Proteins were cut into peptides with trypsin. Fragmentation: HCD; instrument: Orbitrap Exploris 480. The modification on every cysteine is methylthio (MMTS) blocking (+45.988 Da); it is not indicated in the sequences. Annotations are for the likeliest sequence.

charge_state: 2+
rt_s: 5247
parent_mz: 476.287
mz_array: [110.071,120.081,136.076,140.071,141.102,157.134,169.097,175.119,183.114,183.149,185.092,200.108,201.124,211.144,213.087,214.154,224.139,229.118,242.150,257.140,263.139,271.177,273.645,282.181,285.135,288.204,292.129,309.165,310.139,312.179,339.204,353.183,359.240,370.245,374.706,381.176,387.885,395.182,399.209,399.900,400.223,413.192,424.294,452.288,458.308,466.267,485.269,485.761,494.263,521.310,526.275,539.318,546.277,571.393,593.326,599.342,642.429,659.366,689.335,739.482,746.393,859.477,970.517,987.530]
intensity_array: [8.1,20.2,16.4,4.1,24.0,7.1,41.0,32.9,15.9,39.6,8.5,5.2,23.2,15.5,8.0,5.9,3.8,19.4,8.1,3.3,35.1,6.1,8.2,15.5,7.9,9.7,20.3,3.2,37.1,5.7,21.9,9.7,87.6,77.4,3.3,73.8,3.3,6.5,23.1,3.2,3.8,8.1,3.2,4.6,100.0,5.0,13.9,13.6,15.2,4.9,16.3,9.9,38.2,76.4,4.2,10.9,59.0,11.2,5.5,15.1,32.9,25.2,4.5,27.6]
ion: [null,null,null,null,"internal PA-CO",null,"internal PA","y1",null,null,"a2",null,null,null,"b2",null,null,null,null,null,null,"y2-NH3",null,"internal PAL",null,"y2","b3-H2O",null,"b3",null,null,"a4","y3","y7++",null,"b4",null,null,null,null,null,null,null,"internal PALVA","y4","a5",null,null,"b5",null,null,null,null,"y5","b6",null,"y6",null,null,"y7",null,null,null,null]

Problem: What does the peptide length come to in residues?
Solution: Length: 9 residues.

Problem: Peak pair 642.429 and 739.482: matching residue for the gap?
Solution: gap=97.053; residue=proline (P); residue mass=97.053

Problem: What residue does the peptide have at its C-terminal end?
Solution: R (arginine).

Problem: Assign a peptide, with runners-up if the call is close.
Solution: {"[-17.0265]-QTPALVALR": "99%"}
Likely also present: LDPIQLSIFSHR/3 at m/z 475.93, with b2 229.118, y2 312.179, y3 399.209, y4 546.277, y5 659.366, y6 746.393, y7 859.477, y8 987.530